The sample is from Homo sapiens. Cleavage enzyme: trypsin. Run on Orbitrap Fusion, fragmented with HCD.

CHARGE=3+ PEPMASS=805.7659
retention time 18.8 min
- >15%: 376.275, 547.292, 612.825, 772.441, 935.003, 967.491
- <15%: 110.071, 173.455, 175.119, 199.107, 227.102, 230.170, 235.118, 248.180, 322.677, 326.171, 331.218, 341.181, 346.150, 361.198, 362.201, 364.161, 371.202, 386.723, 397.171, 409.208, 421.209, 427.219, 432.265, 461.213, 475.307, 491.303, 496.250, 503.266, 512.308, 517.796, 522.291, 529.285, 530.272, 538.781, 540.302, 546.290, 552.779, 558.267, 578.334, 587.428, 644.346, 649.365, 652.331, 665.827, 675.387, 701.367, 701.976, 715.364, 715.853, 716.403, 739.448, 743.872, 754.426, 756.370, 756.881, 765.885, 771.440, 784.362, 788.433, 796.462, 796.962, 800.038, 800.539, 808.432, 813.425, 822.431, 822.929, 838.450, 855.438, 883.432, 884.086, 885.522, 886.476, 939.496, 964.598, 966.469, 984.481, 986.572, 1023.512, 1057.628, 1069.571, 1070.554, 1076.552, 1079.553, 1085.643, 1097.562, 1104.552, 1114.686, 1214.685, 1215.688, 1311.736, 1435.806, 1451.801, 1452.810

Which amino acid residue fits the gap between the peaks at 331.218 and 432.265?
For a gap of 101.047, the match is threonine (T), with residue mass 101.048.

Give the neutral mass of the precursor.
Taking the proton mass 1.00728 off the m/z and then multiplying by 3 gives 2414.276 Da.

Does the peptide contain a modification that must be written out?
Yes, record a TMT 6/10/11-plex tag on the N-terminus and a TMT 6/10/11-plex tag on K18.

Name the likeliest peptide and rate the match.
  [+229.1629]-TTDPPPEHPEVTLPPSDK[+229.1629], firm, 99%

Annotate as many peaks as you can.
| m/z | ion |
|---|---|
| 376.275 | y1 |
| 491.303 | y2 |
| 578.334 | y3 |
| 675.387 | y4 |
| 772.441 | y5 |
| 386.723 | y5²⁺ |
| 885.522 | y6 |
| 986.572 | y7 |
| 1085.643 | y8 |
| 1214.685 | y9 |
| 1311.736 | y10 |
| 886.476 | y14²⁺ |
| 935.003 | y15²⁺ |
| 331.218 | b1 |
| 432.265 | b2 |
| 547.292 | b3 |
| 644.346 | b4 |
| 838.450 | b6 |
| 967.491 | b7 |
| 1104.552 | b8 |
| 552.779 | b8²⁺ |
| 665.827 | b10²⁺ |
| 715.364 | b11²⁺ |
| 765.885 | b12²⁺ |
| 822.431 | b13²⁺ |
| 754.426 | y5-H2O |
| 529.285 | b3-H2O |
| 756.881 | b12-H2O²⁺ |
| 813.425 | b13-H2O²⁺ |
| 939.496 | a7 |
| 1076.552 | a8 |
| 199.107 | PE-CO internal |
| 227.102 | PE internal |
| 235.118 | HP internal |
| 326.171 | PEV internal |
| 346.150 | PEH-H2O internal |
| 364.161 | PEH internal |
| 397.171 | PPSD internal |
| 421.209 | PPPE internal |
| 427.219 | PEVT internal |
| 461.213 | PPEH internal |
| 540.302 | PEVTL internal |
| 558.267 | PPPEH internal |
| 110.071 | immonium H |
| 230.170 | tag ion |
| 822.929 | b13²⁺ 13C |
| 1215.688 | y9 13C |

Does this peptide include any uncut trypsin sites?
Missed cleavages: none.

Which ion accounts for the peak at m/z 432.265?
m/z 432.265 corresponds to b2, i.e. the first 2 residues (TT), charge 1+.

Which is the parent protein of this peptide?
Leucine-rich repeat-containing protein 37B (LRRC37B, Q96QE4), residues 386 to 403.